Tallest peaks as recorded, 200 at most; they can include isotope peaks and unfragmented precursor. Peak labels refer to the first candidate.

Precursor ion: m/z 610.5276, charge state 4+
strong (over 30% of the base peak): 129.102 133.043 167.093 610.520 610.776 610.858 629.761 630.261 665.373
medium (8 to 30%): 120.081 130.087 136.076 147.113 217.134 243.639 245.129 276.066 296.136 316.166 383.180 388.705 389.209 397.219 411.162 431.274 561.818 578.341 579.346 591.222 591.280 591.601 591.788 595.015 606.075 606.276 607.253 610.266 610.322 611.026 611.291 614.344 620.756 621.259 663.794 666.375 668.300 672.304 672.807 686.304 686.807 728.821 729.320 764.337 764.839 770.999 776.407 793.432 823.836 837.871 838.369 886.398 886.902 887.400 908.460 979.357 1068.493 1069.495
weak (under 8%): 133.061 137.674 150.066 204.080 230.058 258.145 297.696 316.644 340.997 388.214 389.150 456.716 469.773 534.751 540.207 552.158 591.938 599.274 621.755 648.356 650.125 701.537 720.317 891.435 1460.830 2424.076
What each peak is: 147.11 (y1), 431.27 (y3), 578.34 (y4), 665.37 (y5), 793.43 (y6), 397.22 (y6++), 908.46 (y7), 1068.49 (y8), 534.75 (y8++), 728.82 (y11++), 764.34 (y12++), 837.87 (y13++), 886.40 (y14++), 296.14 (b2), 411.16 (b3), 540.21 (b4), 668.30 (b5), 383.18 (b6++), 456.72 (b7++), 629.76 (b10++), 686.30 (b11++), 823.84 (b13++), 129.10 (y1-H2O), 130.09 (y1-NH3), 258.15 (y2-NH3), 776.41 (y6-NH3), 388.21 (y6-H2O++), 388.71 (y6-NH3++), 891.44 (y7-NH3), 620.76 (b10-H2O++), 167.09 (a1), 606.28 (parent-NH3++++), 217.13 (internal PF-CO), 245.13 (internal PF), 276.07 (internal C(+57.02)D), 316.17 (internal PFA), 389.15 (internal C(+57.02)DL), 591.22 (internal PFAC(+57.02)D), 120.08 (immonium F), 133.04 (immonium C(cam)), 389.21 (y6-NH3++ iso1), 579.35 (y4 iso1), 621.26 (b10-H2O++ iso1), 630.26 (b10++ iso1), 666.38 (y5 iso1), 686.81 (b11++ iso1), 729.32 (y11++ iso1), 764.84 (y12++ iso1), 838.37 (y13++ iso1), 886.90 (y14++ iso1), 887.40 (y14++ iso2), 1069.50 (y8 iso1)
Proposed peptide: (+57.02)-HTDEKPFAC(+57.02)DLC(+57.02)DQSFRQK - 35%; or H(+57.02)TDEKPFAC(+57.02)DLC(+57.02)DQSFRQK - 35%
The site of the modification is ambiguous.

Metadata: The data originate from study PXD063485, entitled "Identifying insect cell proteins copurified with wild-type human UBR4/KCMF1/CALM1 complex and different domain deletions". The biological source of the sample is Trichoplusia ni. The sample: strain: High Five cells; material: purified recombinant human UBR4/KCMF1/CALM1 complex with copurified insect proteins; extract: HisTrap affinity and size-exclusion purification. Cleaved with trypsin. Peptides were fragmented with HCD and the spectra were recorded on Orbitrap Exploris 480.